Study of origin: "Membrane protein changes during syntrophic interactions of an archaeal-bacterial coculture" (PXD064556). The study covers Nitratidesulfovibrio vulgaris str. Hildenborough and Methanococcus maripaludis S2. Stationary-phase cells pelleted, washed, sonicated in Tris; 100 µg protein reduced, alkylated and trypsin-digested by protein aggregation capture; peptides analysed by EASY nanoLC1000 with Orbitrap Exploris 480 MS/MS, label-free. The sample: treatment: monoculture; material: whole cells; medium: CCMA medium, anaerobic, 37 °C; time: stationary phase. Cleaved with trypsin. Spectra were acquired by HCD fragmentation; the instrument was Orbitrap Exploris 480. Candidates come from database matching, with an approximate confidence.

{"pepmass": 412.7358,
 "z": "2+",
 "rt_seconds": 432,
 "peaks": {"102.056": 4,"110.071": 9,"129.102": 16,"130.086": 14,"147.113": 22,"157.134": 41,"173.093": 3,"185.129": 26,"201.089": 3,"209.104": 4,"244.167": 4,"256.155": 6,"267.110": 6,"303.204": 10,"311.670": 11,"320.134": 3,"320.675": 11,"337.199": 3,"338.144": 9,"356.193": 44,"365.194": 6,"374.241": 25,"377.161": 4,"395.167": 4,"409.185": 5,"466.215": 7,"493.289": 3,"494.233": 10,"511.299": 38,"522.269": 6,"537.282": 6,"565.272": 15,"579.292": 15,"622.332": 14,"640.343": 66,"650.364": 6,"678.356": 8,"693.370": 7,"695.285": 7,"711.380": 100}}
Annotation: immonium E = 102.056 | immonium H = 110.071 | y1-H2O = 129.102 | y1-NH3 = 130.086 | y1 = 147.113 | a2 = 157.134 | int AE-CO = 173.093 | b2 = 185.129 | int AE = 201.089 | int HA = 209.104 | y5²⁺ = 256.155 | int EH = 267.110 | y3 = 303.204 | y6-H2O²⁺ = 311.670 | int AEH-H2O = 320.134 | y6²⁺ = 320.675 | int AEH = 338.144 | y7²⁺ = 356.193 | int HAGV = 365.194 | y4 = 374.241 | int EHAG = 395.167 | int AEHA = 409.185 | y5 = 511.299 | b5 = 522.269 | b6 = 579.292 | y6-H2O = 622.332 | y6 = 640.343 | a7 = 650.364 | b7 = 678.356 | y7-H2O = 693.370 | y7 = 711.380
Proposed sequence: LAEHAGVK
Est. probability: 0.99
Modifications: none; Monoisotopic mass: 823.4552 Da; Error: +2.2 ppm; Matched intensity: 90%; Backbone bonds with an ion: 7 of 7; From protein: Ribose-phosphate pyrophosphokinase (prsA, Q6M061); Position in protein: 146-153; Precursor neutral mass: 823.457 Da; Order not shown by the fragments: none